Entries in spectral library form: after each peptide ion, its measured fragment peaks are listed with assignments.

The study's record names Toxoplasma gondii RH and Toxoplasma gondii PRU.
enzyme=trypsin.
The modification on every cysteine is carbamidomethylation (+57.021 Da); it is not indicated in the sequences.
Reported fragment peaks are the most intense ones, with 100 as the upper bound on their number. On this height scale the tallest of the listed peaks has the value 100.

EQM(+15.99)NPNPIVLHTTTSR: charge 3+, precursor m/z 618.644
(129.103,4)
(212.103,2) [NP internal]
(240.098,2) [b2-H2O]
(242.187,1)
(310.213,1) [PIV internal]
(351.681,1) [y6++]
(387.134,3) [b3-H2O]
(405.254,1)
(439.129,1)
(456.155,2)
(458.311,2)
(464.249,2) [y4]
(472.582,1)
(552.791,1)
(553.826,2) [y10-H2O++]
(561.302,7)
(562.826,10) [y10++]
(565.295,8) [y5]
(587.354,2)
(609.343,1)
(659.364,1) [y12-H2O++]
(668.374,4) [y12++]
(684.345,2) [y6-H2O]
(702.354,18) [y6]
(797.424,2) [y7-H2O]
(812.429,2)
(815.438,22) [y7]
(830.438,21)
(896.489,1) [y8-H2O]
(914.510,24) [y8]
(975.492,3) [b9-CH4SO]
(993.501,100)
(1027.593,4) [y9]
(1124.643,43) [y10]
(1238.680,4) [y11]
(1249.651,3)
Confidence in the match: 0.99